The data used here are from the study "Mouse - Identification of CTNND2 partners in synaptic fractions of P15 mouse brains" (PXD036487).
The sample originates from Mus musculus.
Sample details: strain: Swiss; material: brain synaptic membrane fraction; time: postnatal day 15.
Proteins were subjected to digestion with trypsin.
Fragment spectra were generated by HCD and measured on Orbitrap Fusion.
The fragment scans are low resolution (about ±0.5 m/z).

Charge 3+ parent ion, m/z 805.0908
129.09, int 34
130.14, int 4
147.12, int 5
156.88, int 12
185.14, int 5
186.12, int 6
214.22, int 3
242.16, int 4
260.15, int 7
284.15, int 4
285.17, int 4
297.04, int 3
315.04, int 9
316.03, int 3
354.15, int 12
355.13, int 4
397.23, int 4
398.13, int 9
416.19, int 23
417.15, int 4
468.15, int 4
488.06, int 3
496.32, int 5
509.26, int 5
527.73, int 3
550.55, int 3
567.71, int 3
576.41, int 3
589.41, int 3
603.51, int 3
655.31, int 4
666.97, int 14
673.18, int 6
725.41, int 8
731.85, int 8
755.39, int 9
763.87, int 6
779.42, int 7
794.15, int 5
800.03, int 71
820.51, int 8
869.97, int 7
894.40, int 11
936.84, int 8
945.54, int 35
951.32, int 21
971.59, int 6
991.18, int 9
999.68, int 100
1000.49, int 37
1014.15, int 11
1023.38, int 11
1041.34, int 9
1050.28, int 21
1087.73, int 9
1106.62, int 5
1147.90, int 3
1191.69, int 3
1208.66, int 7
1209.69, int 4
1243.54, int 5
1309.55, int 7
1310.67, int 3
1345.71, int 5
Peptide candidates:
* GEKTPPDTELHQEPVPADLVLK (secure)
Modifications: none
Molecular formula: C107H173N27O36
Monoisotopic mass: 2412.2537 Da
Mass error: -1.3 ppm
Explained intensity: 48%
Observed mass: 2412.251 Da
Order not fixed by the main ion series: G1-K3, P5-D7, T8-L10, Q12-E13, P14-V15, P16-D18, L19-V20
Peak identities: 999.68 y_18^2 | 129.09 y_1-H2O | 416.19 b_4 | 1050.28 y_19^2 | 951.32 y_17^2 or y_9 | 666.97 y_18^3 or b_12^2 | 354.15 b_7-H2O^2 | 315.04 b_3 | 1041.34 y_19-H2O^2 or y_19-NH3^2 | 755.39 y_7 | 398.13 b_4-H2O | 731.85 b_13^2 | 725.41 b_7 | 1208.66 y_11 | 260.15 y_2 | 971.59 b_18^2 | 1345.71 y_12 | 147.12 y_1 | 417.15 b_4 13C | 242.16 y_2-H2O | 1209.69 y_11 13C | 603.51 b_11^2